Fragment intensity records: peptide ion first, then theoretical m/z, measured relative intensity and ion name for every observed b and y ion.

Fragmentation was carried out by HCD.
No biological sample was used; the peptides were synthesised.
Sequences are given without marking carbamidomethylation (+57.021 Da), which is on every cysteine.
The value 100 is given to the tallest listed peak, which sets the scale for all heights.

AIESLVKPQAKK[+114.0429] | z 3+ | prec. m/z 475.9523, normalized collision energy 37
185.128:26 <b2> | 261.156:30 <y1> | 314.171:2 <b3> | 343.203:8 <y5^2> |
389.251:21 <y2> | 407.251:14 <y6^2> | 456.785:2 <y7^2> | 460.288:24 <y3> |
513.327:2 <y8^2> | 556.843:8 <y9^2> | 588.346:5 <y4> | 621.364:6 <y10^2> |
685.399:100 <y5> | 813.494:27 <y6> | 912.562:9 <y7> | 1025.647:1 <y8>

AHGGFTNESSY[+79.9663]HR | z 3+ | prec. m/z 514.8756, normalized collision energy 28
175.119:13 <y1> | 209.103:100 <b2> | 266.125:9 <b3> | 278.107:3 <y3^2> |
312.178:14 <y2> | 321.623:13 <y4^2> | 365.139:43 <y5^2> | 407.678:5 <b8^2> |
429.661:5 <y6^2> | 470.215:22 <b5> | 486.682:13 <y7^2> | 537.206:17 <y8^2> |
555.208:23 <y3> | 571.262:20 <b6> | 610.740:11 <y9^2> | 639.251:9 <y10^2> |
642.240:79 <y4> | 667.762:62 <y11^2> | 685.305:36 <b7> | 729.272:95 <y5> |
814.348:17 <b8> | 858.314:19 <y6> | 972.357:12 <y7>

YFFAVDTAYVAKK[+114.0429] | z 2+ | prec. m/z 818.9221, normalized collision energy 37
261.156:56 <y1> | 311.139:100 <b2> | 389.251:75 <y2> | 458.207:40 <b3> |
460.288:66 <y3> | 529.245:9 <b4> | 559.356:26 <y4> | 722.420:22 <y5> |
793.457:11 <y6> | 894.504:15 <y7> | 1009.531:25 <y8> | 1108.600:11 <y9> |
1179.637:9 <y10> | 1326.705:5 <y11>

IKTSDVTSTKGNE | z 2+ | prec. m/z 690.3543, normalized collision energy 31
148.060:10 <y1> | 242.186:61 <b2> | 262.103:6 <y2> | 319.125:4 <y3> |
343.234:20 <b3> | 430.266:4 <b4> | 447.220:22 <y4> | 545.293:16 <b5> |
548.267:12 <y5> | 616.828:19 <b12^2> | 633.812:54 <y12^2> | 635.299:22 <y6> |
644.361:14 <b6> | 736.347:38 <y7> | 745.409:5 <b7> | 832.441:5 <b8> |
835.416:21 <y8> | 933.489:5 <b9> | 950.443:15 <y9> | 1037.475:31 <y10> |
1061.584:6 <b10> | 1118.605:3 <b11> | 1138.522:100 <y11> | 1266.617:4 <y12>

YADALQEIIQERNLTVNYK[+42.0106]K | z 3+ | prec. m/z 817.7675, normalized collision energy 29
147.113:8 <y1> | 235.108:49 <b2> | 317.218:30 <y2> | 350.135:78 <b3> |
421.172:33 <b4> | 480.282:16 <y3> | 534.256:15 <b5> | 589.338:7 <y9^2> |
594.325:25 <y4> | 653.859:11 <y10^2> | 662.314:4 <b6> | 693.393:10 <y5> |
717.889:25 <y11^2> | 774.431:36 <y12^2> | 791.357:5 <b7> | 794.441:13 <y6> |
830.973:35 <y13^2> | 895.494:73 <y14^2> | 904.441:4 <b8> | 907.525:1 <y7> |
959.523:100 <y15^2> | 1016.065:65 <y16^2> | 1021.568:6 <y8> | 1051.584:34 <y17^2> |
1109.097:74 <y18^2> | 1144.616:24 <y19^2> | 1145.584:10 <b10> | 1177.669:5 <y9> |
1306.711:3 <y10> | 1434.770:4 <y11> | 1547.854:3 <y12>

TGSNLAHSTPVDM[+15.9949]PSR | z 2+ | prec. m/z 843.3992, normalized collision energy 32
159.076:8 <b2> | 175.119:16 <y1> | 246.108:5 <b3> | 359.204:32 <y3> |
360.151:24 <b4> | 473.235:39 <b5> | 506.239:87 <y4> | 544.273:34 <b6> |
571.767:45 <y10^2> | 607.285:13 <y11^2> | 621.266:11 <y5> | 663.827:11 <y12^2> |
681.331:63 <b7> | 720.334:8 <y6> | 720.849:8 <y13^2> | 764.365:5 <y14^2> |
768.363:37 <b8> | 792.875:3 <y15^2> | 817.387:84 <y7> | 869.411:39 <b9> |
918.435:45 <y8> | 1005.467:100 <y9> | 1065.532:8 <b11> | 1142.526:89 <y10> |
1180.559:55 <b12> | 1213.563:37 <y11> | 1326.647:3 <y12> | 1327.595:8 <b13>

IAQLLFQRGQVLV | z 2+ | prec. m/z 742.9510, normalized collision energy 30
118.086:2 <y1> | 185.128:20 <b2> | 231.170:33 <y2> | 313.187:100 <b3> |
330.239:4 <y3> | 426.271:45 <b4> | 485.795:4 <b8^2> | 514.306:4 <b9^2> |
539.355:20 <b5> | 578.335:46 <b10^2> | 627.870:20 <b11^2> | 671.420:13 <y6> |
684.411:1 <b12^2> | 686.424:6 <b6> | 799.478:23 <y7> | 814.482:2 <b7> |
946.547:80 <y8> | 970.583:12 <b8> | 1027.605:7 <b9> | 1059.631:53 <y9> |
1155.663:29 <b10> | 1172.715:32 <y10> | 1254.732:32 <b11> | 1300.774:5 <y11> |
1367.816:1 <b12> | 1371.811:4 <y12>

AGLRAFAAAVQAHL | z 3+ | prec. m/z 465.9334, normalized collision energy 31
129.066:4 <b2> | 132.102:8 <y1> | 234.632:2 <y4^2> | 242.150:3 <b3> |
269.161:77 <y2> | 284.166:15 <y5^2> | 308.682:4 <b6^2> | 319.685:3 <y6^2> |
340.198:37 <y3> | 344.200:11 <b7^2> | 379.719:12 <b8^2> | 398.251:9 <b4> |
468.257:51 <y4> | 567.325:62 <y5> | 616.357:44 <b6> | 634.367:6 <y12^2> |
638.362:48 <y6> | 662.878:8 <y13^2> | 687.394:100 <b7> | 709.399:22 <y7> |
758.431:78 <b8> | 780.436:4 <y8> | 829.468:54 <b9> | 928.536:4 <b10> |
1056.595:2 <b11>

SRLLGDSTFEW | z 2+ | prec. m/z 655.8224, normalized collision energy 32
205.097:52 <y1> | 244.140:3 <b2> | 334.140:6 <y2> | 357.224:2 <b3> |
470.309:10 <b4> | 481.208:2 <y3> | 527.330:2 <b5> | 642.357:29 <b6> |
729.389:8 <b7> | 830.437:46 <b8> | 977.505:55 <b9> | 1106.548:100 <b10>

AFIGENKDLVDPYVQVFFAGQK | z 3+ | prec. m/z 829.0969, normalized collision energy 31
147.113:23 <y1> | 219.113:65 <b2> | 275.171:7 <y2> | 332.193:59 <y3> |
403.230:56 <y4> | 512.285:5 <y9^2> | 550.298:49 <y5> | 601.806:15 <b11^2> |
632.304:5 <b6> | 642.343:32 <y11^2> | 650.333:23 <b12^2> | 697.367:100 <y6> |
760.399:8 <b7> | 796.435:73 <y7> | 845.428:4 <b15^2> | 875.426:31 <b8> |
924.494:88 <y8> | 968.496:9 <b17^2> | 984.515:21 <y17^2> | 988.510:46 <b9> |
1023.562:67 <y9> | 1077.547:4 <y19^2> | 1087.578:43 <b10> | 1186.625:22 <y10> |
1202.605:83 <b11> | 1283.678:36 <y11> | 1398.705:11 <y12> | 1462.721:11 <b13>

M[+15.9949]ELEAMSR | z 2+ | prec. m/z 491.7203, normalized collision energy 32
175.119:24 <y1> | 262.151:14 <y2> | 277.085:37 <b2> | 390.169:26 <b3> |
393.191:22 <y3> | 464.229:61 <y4> | 593.271:100 <y5> | 706.355:86 <y6> |
835.398:19 <y7>